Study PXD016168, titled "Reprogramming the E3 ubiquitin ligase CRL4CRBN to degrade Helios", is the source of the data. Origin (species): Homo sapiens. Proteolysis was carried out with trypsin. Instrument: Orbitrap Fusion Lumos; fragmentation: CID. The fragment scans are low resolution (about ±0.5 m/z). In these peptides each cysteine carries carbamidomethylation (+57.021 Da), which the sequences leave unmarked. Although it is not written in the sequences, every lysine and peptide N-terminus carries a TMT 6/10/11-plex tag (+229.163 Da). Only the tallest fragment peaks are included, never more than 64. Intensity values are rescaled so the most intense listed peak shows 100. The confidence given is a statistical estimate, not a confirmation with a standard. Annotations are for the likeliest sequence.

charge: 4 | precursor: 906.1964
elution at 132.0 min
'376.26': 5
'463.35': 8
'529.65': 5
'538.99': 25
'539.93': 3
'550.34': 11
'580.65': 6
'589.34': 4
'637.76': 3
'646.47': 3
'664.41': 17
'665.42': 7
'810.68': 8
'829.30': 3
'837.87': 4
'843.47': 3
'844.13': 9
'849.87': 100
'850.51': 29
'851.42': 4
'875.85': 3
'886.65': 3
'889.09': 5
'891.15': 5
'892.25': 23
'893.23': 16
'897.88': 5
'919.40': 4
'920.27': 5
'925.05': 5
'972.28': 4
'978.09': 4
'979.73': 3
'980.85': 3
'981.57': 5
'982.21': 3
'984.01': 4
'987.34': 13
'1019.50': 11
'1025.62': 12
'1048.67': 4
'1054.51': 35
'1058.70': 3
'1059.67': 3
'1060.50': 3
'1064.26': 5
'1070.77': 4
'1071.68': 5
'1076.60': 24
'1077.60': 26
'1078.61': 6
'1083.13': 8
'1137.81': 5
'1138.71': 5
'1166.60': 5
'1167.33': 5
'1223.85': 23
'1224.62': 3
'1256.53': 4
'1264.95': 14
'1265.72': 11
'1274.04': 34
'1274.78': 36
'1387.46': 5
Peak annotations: 849.87: b20^3, 1274.04: b20^2, 850.51: y5, 538.99: y7^2, 1076.60: y7, 892.25: b13^2, 664.41: y4, 1264.95: b20-H2O^2 or b20-NH3^2, 550.34: y3, 463.35: y2, 665.42: y4 isotope, 376.26: y1, 1064.26: b16^2, 1137.81: b17^2, 851.42: y5 isotope, 984.01: b15^2, 1059.67: y7-NH3
Peptide: HQVFNASLQDHIYPSCFGNTPEWNSSK
Probability correct: 99%
Modifications: only the fixed ones
Chemical formula: C156[13C]8H239N41[15N]2O48S
Precursor mass error: +1.4 ppm
Explained intensity: 48%
Bonds covered: 10 of 26
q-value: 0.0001
Precursor neutral mass: 3620.756 Da
Stretches of unproven order: H1-Y13, P14-S15, G18-T20, P21-E22